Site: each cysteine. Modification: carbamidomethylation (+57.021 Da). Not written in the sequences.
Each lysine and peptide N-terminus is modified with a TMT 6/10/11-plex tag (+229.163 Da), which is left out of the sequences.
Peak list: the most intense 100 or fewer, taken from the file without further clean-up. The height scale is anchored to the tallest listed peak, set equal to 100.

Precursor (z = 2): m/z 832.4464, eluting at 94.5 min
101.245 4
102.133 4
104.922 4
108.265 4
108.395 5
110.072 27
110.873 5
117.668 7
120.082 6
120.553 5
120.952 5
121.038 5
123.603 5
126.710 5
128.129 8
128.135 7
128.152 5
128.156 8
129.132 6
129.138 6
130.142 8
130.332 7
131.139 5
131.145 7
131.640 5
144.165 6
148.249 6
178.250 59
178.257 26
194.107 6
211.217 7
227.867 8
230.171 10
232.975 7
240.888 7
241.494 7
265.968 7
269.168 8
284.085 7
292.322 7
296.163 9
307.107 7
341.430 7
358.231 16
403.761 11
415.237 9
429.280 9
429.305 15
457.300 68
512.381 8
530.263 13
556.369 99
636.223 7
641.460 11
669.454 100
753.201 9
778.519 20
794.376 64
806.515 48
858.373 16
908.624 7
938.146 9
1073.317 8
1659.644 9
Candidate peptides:
  GAVVIHPPTFSM(+15.99)Y | 50%
  something unlisted | 50%
Neutral mass: 1662.878 Da
Annotated peaks: 858.373 y7, 358.231 b2, 457.300 b3, 556.369 b4, 669.454 b5, 806.515 b6, 403.761 b6++, 794.376 y7-CH4SO, 429.305 a3, 641.460 a5, 778.519 a6, 296.163 int PPT, 530.263 int PPTFS, 110.072 immonium H, 120.082 immonium F, 230.171 tag ion, 128.129 reporter, 128.135 reporter, 129.132 reporter, 129.138 reporter, 130.142 reporter, 131.139 reporter, 131.145 reporter

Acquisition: The sample analysed here came from Desulfitobacterium hafniense DCB-2. Recorded for this sample: strain: DCB-2; material: cells; extract: OFF-Gel peptide fraction; fraction: 09. For digestion, trypsin was used. Which instrument and fragmentation? Orbitrap Fusion Lumos and HCD.